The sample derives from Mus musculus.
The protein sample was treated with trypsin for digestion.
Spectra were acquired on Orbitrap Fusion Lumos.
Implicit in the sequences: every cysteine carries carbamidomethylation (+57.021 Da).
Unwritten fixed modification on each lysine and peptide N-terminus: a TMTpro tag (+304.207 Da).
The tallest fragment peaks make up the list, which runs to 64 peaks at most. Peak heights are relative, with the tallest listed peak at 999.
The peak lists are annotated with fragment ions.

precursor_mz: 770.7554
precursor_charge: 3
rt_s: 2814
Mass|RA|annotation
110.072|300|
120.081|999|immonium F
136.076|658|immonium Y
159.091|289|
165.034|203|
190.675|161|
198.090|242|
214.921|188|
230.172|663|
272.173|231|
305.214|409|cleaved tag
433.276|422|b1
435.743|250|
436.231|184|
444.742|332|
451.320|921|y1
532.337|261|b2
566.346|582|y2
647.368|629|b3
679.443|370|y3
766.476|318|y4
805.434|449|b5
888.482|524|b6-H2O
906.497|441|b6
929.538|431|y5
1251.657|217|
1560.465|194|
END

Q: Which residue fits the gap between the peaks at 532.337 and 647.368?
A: Between the peaks lies a gap of 115.031, matching aspartate (D), for which the residue mass is 115.027.

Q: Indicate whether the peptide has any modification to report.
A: No modification to report.

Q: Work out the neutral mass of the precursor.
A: 2309.244 Da, obtained as 3 × (m/z − 1.00728).

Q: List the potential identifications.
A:
* QVDGTTFQSIYSLDK: 99%